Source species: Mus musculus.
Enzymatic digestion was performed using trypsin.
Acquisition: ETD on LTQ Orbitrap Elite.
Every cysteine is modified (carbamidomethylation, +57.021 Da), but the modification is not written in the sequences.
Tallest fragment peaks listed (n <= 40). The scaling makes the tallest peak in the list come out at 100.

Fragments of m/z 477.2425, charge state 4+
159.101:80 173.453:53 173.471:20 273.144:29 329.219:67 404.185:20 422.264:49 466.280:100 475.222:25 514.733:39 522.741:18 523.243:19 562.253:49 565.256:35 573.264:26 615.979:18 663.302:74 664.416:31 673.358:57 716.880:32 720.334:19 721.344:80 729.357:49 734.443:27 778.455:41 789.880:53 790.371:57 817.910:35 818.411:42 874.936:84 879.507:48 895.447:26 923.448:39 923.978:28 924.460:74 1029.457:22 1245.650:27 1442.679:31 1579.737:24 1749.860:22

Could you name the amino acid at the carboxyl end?
Arginine, symbol R.

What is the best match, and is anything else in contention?
TLPHVVNTMPHTSAMNR
Match probability: 0.99

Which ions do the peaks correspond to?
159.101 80 z1
173.453 53 unknown
173.471 20 unknown
273.144 29 z2
329.219 67 c3
404.185 20 z3
422.264 49 unknown
466.280 100 c4
475.222 25 z4
514.733 39 z9^2+
522.741 18 unknown
523.243 19 unknown
562.253 49 z5
565.256 35 z10^2+
573.264 26 unknown
615.979 18 unknown
663.302 74 z6
664.416 31 c6
673.358 57 c12^2+
716.880 32 c13^2+
720.334 19 unknown
721.344 80 z13^2+
729.357 49 unknown
734.443 27 unknown
778.455 41 c7
789.880 53 z14^2+
790.371 57 unknown
817.910 35 c15^2+
818.411 42 c15^2+ iso1
874.936 84 c16^2+
879.507 48 c8
895.447 26 unknown
923.448 39 unknown
923.978 28 unknown
924.460 74 unknown
1029.457 22 z9+H
1245.650 27 unknown
1442.679 31 unknown
1579.737 24 unknown
1749.860 22 unknown

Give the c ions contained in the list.
c3, c4, c6, c7, c8, c12, c13, c15 and c16.

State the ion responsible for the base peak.
The ion observed at m/z 466.280 is c4. It represents the first 4 residues (TLPH), charge 1+.

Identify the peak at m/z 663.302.
The peak at m/z 663.302 comes from z6, that is, the last 6 residues (TSAMNR), charge 1+.

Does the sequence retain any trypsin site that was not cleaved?
No.